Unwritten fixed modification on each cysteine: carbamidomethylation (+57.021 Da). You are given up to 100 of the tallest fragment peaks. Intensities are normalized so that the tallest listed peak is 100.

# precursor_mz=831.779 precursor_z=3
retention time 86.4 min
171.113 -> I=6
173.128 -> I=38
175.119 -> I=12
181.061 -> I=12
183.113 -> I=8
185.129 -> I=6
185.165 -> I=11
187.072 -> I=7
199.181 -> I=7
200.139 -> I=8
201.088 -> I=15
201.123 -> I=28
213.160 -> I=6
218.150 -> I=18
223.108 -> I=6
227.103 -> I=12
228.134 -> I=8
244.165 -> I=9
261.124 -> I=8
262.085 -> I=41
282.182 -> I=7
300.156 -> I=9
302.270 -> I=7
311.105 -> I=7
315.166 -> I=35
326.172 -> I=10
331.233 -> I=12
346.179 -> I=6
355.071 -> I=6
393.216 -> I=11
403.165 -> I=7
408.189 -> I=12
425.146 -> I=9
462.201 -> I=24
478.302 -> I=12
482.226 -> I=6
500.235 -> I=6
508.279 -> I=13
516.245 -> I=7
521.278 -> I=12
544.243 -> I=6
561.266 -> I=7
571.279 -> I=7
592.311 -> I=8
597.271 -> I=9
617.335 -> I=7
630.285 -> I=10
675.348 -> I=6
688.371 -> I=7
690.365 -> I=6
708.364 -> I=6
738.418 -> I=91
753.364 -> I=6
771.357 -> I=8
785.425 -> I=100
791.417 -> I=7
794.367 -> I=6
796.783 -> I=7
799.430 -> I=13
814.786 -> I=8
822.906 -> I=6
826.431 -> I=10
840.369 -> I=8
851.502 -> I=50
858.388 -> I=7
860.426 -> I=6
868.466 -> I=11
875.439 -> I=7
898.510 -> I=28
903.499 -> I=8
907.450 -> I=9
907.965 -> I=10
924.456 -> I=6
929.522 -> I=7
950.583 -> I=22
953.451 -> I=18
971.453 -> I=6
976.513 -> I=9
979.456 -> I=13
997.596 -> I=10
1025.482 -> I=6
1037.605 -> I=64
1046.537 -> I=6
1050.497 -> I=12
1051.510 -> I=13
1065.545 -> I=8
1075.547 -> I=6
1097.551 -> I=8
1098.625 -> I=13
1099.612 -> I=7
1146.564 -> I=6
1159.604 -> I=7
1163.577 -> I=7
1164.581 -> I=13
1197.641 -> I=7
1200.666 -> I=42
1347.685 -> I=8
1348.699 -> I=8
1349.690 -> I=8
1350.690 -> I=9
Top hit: EAVAEAEASLPEVVTVIPAGVGTQR (0.99)
Theoretical neutral mass: 2492.3122 Da
Bonds covered: 14 of 24
Organism: Ectocarpus siliculosus
Measured neutral mass: 2492.315 Da
Order not fixed by the main ion series: E1-A2, A4-E5, E7-A8, P11-V14, G20-Q24
Peaks accounted for: 175.119 = y1, 617.335 = y6, 688.371 = y7, 785.425 = y8, 393.216 = y8(2+), 898.510 = y9, 997.596 = y10, 1098.625 = y11, 201.088 = b2, 300.156 = b3, 500.235 = b5, 571.279 = b6, 771.357 = b8, 858.388 = b9, 971.453 = b10, 482.226 = b5-H2O, 840.369 = b9-H2O, 953.451 = b10-H2O, 1050.497 = b11-H2O, 228.134 = int. AGV, 282.182 = int. IPA, 326.172 = int. PEV
Looks chimeric with: SLNM[+15.9949]YSVLPYFLAK (2+, m/z 831.43): 201.123 = b2, 218.150 = y2, 315.166 = b3, 331.233 = y3, 462.201 = b4, 478.302 = y4, 738.418 = y6, 851.502 = y7, 1037.605 = y9, 1200.666 = y10

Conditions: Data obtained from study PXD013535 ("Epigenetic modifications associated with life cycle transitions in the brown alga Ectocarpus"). The material is from Ectocarpus siliculosus. Peptides were produced with trypsin as the protease. Data were collected with HCD fragmentation on Q Exactive HF-X.